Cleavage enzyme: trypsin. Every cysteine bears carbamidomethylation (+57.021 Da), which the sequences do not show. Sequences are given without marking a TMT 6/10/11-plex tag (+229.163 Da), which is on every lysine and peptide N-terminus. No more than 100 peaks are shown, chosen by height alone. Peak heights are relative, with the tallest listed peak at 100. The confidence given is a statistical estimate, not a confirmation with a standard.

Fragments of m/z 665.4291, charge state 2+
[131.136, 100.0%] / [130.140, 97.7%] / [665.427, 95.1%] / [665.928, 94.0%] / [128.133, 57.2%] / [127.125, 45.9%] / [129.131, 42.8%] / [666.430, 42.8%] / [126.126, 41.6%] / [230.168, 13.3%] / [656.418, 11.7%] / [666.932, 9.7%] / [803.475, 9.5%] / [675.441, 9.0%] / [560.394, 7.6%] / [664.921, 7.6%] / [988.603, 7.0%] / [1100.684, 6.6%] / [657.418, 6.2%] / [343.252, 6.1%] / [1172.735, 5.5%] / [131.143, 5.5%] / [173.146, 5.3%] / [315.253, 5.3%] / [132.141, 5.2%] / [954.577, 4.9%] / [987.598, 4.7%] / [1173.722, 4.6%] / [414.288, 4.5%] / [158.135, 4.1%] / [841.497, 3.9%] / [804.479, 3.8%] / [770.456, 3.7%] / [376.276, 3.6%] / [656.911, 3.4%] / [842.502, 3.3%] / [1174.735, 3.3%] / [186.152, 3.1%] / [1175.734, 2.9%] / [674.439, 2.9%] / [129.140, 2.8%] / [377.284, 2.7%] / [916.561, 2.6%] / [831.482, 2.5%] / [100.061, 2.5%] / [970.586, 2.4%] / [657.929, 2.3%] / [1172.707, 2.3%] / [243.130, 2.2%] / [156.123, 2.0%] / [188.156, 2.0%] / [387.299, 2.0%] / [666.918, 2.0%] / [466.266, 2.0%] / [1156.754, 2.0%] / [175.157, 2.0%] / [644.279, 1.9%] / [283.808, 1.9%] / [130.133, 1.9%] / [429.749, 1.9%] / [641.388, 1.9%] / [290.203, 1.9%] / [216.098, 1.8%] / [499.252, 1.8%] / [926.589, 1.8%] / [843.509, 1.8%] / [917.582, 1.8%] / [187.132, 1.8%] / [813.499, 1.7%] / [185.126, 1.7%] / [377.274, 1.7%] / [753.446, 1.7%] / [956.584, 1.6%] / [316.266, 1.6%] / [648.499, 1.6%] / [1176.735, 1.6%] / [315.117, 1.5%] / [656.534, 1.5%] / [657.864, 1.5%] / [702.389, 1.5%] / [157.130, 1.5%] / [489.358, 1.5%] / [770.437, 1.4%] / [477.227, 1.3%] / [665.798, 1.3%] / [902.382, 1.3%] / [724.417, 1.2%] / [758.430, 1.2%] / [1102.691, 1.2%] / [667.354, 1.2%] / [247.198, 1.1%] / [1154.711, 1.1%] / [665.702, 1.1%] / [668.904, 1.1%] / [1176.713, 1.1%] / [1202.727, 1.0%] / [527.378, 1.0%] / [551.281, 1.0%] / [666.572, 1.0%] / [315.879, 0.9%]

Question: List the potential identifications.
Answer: LALENALK (0.99)

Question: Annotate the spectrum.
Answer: reporter 126.126; reporter 127.125; reporter 128.133; reporter 129.131; reporter 129.140; reporter 130.133; reporter 130.140; reporter 131.136; reporter 131.143; reporter 13C 132.141; cleaved tag 230.168; a1 315.253; b1 343.252; y1 376.276; b2 414.288; y2 489.358; b3 527.378; y3 560.394; b4 656.418; precursor-NH3++ 656.911; b4 13C 657.418; precursor++ 665.427; precursor++ 13C 665.928; precursor++ 13C2 666.430; precursor++ 13C3 666.932; y4 674.439; b5 770.456; y5 803.475; y5 13C 804.479; a6 813.499; b6 841.497; b6 13C 842.502; b6 13C2 843.509; y6 916.561; b7 954.577; y7-NH3 970.586; y7 987.598

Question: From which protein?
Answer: diacylglycerol O-acyltransferase (A0A872ZLT6, Haematococcus lacustris), residues 377 to 384.